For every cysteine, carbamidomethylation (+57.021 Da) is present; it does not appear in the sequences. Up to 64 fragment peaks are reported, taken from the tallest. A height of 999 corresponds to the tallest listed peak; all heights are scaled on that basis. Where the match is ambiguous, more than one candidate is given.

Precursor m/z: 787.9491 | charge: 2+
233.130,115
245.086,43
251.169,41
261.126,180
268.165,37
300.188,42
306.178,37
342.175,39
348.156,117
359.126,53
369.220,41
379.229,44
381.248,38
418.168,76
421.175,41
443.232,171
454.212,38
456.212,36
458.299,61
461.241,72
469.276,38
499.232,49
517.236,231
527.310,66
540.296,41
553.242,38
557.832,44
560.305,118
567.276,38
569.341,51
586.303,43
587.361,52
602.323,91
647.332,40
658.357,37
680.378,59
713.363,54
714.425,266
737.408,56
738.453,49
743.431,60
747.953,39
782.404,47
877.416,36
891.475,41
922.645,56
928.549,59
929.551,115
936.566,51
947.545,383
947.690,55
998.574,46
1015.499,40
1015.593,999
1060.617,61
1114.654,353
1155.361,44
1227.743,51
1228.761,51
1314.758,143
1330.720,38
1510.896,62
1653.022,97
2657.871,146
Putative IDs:
1) M[Oxidation]LSLVSTLQQLIGR (prob. 99%)
Precursor error: -1.6 ppm
Explained intensity: 50%
Bonds covered: 7 of 13
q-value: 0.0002
Species: Mus musculus
Identified fragments:
| m/z | ion |
|---|---|
| 458.30 | y4 |
| 714.43 | y6 |
| 928.55 | y8 |
| 1015.59 | y9 |
| 1114.65 | y10 |
| 557.83 | y10²⁺ |
| 1227.74 | y11 |
| 1314.76 | y12 |
| 261.13 | b2 |
| 348.16 | b3 |
| 461.24 | b4 |
| 560.31 | b5 |
| 647.33 | b6 |
| 569.34 | y5-NH3 |
| 998.57 | y9-NH3 |
| 443.23 | b4-H2O |
| 233.13 | a2 |
| 300.19 | SLV internal |

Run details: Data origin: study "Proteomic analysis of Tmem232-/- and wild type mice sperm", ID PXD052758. Sample: Mus musculus. Cleavage enzyme: trypsin. For these measurements the instrument was timsTOF Pro. Processing: isotope clusters collapsed and converted to charge 1; other peaks left as measured.